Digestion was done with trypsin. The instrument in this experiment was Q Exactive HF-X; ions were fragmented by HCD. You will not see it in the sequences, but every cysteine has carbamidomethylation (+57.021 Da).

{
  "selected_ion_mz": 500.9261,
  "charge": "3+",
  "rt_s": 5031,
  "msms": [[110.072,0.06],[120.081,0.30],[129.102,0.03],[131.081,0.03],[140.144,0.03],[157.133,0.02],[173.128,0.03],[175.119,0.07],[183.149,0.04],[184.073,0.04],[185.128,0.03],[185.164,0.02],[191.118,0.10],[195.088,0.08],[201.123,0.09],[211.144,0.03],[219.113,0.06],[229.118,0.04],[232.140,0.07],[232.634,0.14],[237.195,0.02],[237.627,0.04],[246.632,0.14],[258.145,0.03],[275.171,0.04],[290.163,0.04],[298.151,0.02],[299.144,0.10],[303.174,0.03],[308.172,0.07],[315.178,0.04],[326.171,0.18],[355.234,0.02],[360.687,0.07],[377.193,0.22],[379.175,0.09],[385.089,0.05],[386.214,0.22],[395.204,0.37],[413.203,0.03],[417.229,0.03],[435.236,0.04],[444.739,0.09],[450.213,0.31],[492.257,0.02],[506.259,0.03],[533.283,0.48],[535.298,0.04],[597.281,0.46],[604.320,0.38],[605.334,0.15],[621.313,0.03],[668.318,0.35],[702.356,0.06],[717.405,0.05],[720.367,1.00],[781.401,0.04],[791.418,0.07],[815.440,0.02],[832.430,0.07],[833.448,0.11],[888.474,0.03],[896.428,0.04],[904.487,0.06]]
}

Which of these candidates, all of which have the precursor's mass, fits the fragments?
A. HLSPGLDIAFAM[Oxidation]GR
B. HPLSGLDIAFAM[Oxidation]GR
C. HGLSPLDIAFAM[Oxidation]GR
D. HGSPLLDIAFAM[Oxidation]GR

C
Looking at matched b and y ions, we get 19 for A, 19 for B, 21 for C and 19 for D.

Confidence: 0.99
What each peak is:
H immonium	110.07
F immonium	120.08
IA-CO internal	157.13
LS-CO internal	173.13
y1	175.12
PL-CO internal	183.15
IA internal	185.13
AF-CO internal	191.12
b2	195.09
LS internal	201.12
PL internal	211.14
AF internal	219.11
LD internal	229.12
y2	232.14
b5-H2O^2	237.63
b5^2	246.63
GLS internal	258.15
b3-H2O	290.16
y5^2	299.14
b6^2	303.17
b3	308.17
y3-CH4SO	315.18
PLD internal	326.17
b7^2	360.69
b4-H2O	377.19
y3	379.18
y4-CH4SO	386.21
b4	395.20
SPLD internal	413.20
b8^2	417.23
y4	450.21
b5	492.26
y5-CH4SO	533.28
y5	597.28
y6-CH4SO	604.32
b6	605.33
y6	668.32
b7-H2O	702.36
y7-CH4SO	717.41
b7	720.37
y7	781.40
b8-H2O	815.44
y8-CH4SO	832.43
b8	833.45
y8	896.43
b9	904.49